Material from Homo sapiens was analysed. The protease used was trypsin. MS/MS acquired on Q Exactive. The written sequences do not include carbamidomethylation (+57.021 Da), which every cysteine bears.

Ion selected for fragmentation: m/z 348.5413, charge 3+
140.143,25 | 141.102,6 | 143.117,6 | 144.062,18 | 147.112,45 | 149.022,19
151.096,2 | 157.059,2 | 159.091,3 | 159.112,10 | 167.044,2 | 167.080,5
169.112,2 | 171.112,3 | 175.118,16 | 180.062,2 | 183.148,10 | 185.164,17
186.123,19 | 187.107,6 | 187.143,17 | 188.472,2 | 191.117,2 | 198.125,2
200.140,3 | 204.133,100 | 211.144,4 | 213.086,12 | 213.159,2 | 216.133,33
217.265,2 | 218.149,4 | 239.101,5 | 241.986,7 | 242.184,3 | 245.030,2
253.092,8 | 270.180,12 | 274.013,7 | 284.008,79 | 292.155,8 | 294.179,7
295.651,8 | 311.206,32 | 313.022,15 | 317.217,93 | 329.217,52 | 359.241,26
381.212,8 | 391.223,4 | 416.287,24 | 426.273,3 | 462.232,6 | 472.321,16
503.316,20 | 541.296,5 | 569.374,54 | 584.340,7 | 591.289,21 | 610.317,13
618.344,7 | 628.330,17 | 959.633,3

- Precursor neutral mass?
  1042.602 Da; that is (m/z − 1.00728) times 3.

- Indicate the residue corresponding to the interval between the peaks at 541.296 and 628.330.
  The residue matching the gap of 87.034 is serine (S), residue mass 87.032.

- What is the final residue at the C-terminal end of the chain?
  Lysine, written K.

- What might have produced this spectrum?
  1. SKLPN(deam)SVLGK	high

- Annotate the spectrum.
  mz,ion
204.133,y2
317.217,y3
329.217,b3
147.112,y1
216.133,b2
311.206,b3-H2O
416.287,y4
503.316,y5
186.123,y2-H2O
628.330,b6
185.164,int. VL-CO
610.317,b6-H2O
270.180,int. VLG
213.086,int. PN(deam)
159.112,y3++
183.148,int. LP-CO
618.344,y6
187.107,y2-NH3
143.117,int. LG-CO
541.296,b5
211.144,int. LP
171.112,int. LG
426.273,b4
242.184,int. KL
198.125,b2-H2O
213.159,int. VL